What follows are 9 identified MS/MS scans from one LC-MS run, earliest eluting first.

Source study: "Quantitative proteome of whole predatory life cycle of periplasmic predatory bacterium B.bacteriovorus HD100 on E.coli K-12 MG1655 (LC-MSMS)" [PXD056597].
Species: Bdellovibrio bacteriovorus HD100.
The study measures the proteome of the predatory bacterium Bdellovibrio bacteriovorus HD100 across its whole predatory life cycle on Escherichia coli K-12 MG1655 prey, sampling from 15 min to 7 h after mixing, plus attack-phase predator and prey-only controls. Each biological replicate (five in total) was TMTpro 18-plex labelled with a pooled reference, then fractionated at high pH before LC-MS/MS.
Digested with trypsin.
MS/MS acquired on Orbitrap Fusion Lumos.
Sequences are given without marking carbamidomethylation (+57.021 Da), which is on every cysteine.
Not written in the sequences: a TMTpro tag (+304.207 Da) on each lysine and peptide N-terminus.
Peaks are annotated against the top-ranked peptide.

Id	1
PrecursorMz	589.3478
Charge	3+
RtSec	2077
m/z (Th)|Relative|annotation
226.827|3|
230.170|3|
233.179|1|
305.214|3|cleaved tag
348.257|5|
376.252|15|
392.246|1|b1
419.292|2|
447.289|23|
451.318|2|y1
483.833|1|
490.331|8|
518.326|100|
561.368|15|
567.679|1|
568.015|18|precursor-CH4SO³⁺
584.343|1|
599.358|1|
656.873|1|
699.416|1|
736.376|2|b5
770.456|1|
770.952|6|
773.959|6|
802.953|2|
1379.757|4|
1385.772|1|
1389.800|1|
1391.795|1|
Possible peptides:
1. SSAADM(+15.99)KK [90%]
Intensity explained: 11% | Bond coverage: 3 of 7

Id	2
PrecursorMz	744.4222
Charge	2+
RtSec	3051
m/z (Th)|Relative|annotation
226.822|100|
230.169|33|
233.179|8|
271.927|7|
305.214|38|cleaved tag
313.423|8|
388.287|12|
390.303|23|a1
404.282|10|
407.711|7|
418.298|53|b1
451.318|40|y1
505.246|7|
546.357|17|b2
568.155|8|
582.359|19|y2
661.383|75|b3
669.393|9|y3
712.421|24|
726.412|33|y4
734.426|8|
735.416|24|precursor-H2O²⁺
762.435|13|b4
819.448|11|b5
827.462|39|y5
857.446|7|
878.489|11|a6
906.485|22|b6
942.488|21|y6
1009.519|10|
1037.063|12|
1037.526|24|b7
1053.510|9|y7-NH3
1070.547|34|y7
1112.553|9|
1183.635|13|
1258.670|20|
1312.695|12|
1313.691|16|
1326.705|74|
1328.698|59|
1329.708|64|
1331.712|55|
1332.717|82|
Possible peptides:
1. LQDTGSMK [99%]
Intensity explained: 44% | Bond coverage: 7 of 7

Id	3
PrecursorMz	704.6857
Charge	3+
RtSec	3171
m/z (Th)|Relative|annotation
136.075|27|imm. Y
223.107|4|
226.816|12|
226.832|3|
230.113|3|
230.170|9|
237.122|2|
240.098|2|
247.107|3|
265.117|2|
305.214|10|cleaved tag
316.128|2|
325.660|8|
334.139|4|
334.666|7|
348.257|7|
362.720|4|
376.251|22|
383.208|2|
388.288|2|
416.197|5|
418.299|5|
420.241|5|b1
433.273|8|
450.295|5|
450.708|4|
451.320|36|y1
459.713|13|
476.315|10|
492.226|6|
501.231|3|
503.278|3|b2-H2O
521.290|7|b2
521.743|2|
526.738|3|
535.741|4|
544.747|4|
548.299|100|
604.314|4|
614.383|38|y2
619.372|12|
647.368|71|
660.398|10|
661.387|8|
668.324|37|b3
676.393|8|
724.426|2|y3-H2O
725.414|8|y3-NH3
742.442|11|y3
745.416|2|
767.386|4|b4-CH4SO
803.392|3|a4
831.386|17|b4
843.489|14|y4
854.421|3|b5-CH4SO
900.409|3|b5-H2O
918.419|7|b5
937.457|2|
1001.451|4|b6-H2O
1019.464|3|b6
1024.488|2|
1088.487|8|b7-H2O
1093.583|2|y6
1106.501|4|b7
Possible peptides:
1. DTM(+15.99)YSTSYTQYK [99%]
Intensity explained: 40% | Bond coverage: 11 of 11

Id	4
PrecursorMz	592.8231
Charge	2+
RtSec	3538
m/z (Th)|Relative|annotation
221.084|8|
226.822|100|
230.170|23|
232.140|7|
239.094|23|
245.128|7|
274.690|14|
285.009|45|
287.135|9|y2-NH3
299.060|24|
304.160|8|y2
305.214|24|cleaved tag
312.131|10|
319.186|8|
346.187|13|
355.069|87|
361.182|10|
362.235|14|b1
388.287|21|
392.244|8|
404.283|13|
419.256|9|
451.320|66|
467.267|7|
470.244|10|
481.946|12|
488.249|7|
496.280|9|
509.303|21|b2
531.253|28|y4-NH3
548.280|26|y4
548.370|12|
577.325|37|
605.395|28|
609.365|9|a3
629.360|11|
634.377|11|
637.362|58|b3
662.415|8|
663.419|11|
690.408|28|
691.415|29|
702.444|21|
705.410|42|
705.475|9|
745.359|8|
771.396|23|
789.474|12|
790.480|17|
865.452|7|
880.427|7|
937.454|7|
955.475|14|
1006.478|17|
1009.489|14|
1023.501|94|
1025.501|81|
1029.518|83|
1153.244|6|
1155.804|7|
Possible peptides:
1. GFQPFER [85%]
2. something else [15%]
Intensity explained: 14% | Bond coverage: 4 of 6

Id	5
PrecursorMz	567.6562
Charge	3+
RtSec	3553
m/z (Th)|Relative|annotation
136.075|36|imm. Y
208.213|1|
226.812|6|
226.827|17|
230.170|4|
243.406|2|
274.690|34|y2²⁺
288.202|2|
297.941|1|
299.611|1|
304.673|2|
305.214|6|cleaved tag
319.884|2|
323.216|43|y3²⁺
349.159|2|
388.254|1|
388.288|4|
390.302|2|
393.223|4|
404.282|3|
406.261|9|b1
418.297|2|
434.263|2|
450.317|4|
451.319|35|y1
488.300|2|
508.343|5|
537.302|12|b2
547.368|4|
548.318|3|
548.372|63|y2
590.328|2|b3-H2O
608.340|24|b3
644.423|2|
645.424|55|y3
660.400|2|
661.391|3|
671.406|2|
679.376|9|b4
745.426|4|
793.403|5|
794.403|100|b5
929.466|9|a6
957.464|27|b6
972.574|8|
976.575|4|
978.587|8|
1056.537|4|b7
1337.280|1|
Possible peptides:
1. TMAADYVPPK [99%]
Intensity explained: 80% | Bond coverage: 9 of 9

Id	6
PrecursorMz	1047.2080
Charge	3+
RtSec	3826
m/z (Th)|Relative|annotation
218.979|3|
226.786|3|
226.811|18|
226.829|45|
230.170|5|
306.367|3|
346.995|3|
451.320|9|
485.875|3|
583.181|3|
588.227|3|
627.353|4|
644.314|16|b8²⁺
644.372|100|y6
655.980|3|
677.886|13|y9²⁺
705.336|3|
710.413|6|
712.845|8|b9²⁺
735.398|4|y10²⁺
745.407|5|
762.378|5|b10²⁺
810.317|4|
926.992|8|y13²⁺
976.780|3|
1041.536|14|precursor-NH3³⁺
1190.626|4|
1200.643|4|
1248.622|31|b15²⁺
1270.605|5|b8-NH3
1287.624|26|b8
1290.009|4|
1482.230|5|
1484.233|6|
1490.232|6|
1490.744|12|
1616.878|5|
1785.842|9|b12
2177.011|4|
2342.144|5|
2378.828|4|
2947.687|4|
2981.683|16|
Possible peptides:
1. YRQEFSGDHVFDYKDPASLTR [90%]
Intensity explained: 54% | Bond coverage: 6 of 20

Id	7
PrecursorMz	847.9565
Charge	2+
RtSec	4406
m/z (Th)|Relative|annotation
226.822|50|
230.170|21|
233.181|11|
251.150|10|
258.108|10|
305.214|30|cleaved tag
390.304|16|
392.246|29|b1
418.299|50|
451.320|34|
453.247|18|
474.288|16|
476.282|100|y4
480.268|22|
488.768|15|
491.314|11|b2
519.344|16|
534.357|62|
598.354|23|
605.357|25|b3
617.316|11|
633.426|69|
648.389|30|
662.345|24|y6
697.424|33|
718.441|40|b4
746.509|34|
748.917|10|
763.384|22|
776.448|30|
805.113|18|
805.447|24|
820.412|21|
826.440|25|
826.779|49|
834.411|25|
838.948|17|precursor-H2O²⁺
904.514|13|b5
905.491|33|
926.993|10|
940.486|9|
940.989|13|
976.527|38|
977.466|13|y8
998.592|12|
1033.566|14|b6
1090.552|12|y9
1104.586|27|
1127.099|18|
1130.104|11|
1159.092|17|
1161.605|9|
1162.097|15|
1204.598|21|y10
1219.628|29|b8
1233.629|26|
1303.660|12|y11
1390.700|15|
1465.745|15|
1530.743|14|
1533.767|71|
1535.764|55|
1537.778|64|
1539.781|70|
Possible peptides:
1. SVNIWEADLSTR [99%]
Intensity explained: 23% | Bond coverage: 7 of 11
Another precursor seems to contribute: ITEQEAQEM(+15.99)VDHLVM(+15.99)K/3 at m/z 847.78, with y1 451.32, b2 519.34, y2 598.35, b3 648.39, y3 697.42, b4 776.45, b5 905.49, b6 976.53, b7 1104.59, b8 1233.63

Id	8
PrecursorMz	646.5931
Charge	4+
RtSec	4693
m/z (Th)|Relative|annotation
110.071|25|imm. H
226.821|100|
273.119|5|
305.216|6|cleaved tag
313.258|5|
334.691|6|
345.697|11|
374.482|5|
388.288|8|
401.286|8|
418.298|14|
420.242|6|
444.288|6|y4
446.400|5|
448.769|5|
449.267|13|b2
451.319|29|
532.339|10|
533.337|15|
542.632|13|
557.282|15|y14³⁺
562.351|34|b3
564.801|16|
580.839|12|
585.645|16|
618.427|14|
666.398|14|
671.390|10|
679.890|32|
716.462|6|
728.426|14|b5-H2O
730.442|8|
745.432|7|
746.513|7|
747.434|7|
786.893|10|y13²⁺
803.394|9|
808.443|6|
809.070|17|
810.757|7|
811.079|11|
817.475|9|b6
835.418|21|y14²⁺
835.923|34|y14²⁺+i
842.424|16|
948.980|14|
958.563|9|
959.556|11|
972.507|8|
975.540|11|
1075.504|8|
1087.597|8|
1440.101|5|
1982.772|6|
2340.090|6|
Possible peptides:
1. GSLPSAPPPTDWTYHVEGVLR [90%]
Intensity explained: 25% | Bond coverage: 6 of 20

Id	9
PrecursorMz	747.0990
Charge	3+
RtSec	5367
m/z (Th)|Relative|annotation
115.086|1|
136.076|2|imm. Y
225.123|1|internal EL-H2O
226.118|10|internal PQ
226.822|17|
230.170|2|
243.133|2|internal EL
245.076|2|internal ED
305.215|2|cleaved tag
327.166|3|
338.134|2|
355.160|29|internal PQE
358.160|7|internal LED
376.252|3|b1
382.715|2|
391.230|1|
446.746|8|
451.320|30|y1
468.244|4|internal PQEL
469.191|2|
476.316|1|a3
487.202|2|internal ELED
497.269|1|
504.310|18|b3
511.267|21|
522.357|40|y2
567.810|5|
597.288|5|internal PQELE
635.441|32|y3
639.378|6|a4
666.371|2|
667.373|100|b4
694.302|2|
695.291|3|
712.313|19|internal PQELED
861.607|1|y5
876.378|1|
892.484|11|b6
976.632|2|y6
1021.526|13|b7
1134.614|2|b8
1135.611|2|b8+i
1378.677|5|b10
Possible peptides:
1. AGAYPQELEDLILAK [99%]
Intensity explained: 83% | Bond coverage: 11 of 14